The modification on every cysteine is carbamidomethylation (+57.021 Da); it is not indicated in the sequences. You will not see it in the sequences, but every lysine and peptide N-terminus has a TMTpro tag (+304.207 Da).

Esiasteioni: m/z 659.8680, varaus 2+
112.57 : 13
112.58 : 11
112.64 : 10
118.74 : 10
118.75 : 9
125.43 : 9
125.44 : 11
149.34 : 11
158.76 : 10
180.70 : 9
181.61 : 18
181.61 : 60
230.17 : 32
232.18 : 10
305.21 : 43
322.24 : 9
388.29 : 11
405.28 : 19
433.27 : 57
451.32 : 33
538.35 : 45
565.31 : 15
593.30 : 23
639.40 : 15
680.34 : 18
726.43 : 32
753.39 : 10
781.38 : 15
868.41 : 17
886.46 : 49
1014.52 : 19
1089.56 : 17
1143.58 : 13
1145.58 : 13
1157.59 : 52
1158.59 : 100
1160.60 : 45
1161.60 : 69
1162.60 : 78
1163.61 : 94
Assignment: AGSCTSK
Certainty: 0.80
Close rivals: AGCSTSK, 0.10
These differ by one swap of neighbours.
Neutral mass: 1317.721 Da
What each peak is (first sequence): tag ion at 305.21, a2 at 405.28, b2 at 433.27, y1 at 451.32, y2 at 538.35, y3 at 639.40, b4 at 680.34, a5 at 753.39, b5 at 781.38, b6 at 868.41, y5 at 886.46

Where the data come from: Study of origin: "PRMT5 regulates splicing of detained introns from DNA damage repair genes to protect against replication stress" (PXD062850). Organism(s): Homo sapiens. Urea lysis, reduction and alkylation, chloroform-methanol precipitation, LysC/trypsin digestion, TMT labelling, basic pH reversed-phase fractionation (96 concatenated to 24, 12 analysed), LC-MS/MS on Orbitrap Eclipse. Sample conditions: material: Merkel cell carcinoma cells. The protease used was trypsin. Instrument used: Orbitrap Eclipse. Fragmentation used: HCD.